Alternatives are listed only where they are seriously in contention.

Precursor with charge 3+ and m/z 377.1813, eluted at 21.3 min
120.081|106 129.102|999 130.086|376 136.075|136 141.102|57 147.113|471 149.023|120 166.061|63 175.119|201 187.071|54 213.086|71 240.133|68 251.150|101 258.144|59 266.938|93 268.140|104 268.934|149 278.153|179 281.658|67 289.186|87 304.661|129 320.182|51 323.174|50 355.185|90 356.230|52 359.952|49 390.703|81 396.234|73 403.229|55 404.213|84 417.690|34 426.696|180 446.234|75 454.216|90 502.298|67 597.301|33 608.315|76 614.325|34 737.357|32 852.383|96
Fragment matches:
m/z 147.11: y_1
m/z 278.15: y_2
m/z 268.14: b_2
m/z 396.23: b_3
m/z 608.32: b_5
m/z 304.66: b_5(2+)
m/z 737.36: b_6
m/z 852.38: b_7
m/z 426.70: b_7(2+)
m/z 129.10: y_1-H2O
m/z 130.09: y_1-NH3
m/z 417.69: b_7-H2O(2+)
Hits:
  (pyro)-QRKPDEDMK [secure]
PTMs: cyclisation to pyroglutamate on the N-terminus | Formula: C46H76N14O17S | Precursor mass error: -1.1 ppm | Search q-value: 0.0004 | Species: Homo sapiens | Measured neutral mass: 1128.522 Da | Residues the ladder does not order: Q1-R2, P4-D5

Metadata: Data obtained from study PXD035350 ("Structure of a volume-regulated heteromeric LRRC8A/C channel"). The study's record names Homo sapiens and Mus musculus. Digestion protease: trypsin. Data were collected on Orbitrap Exploris 480.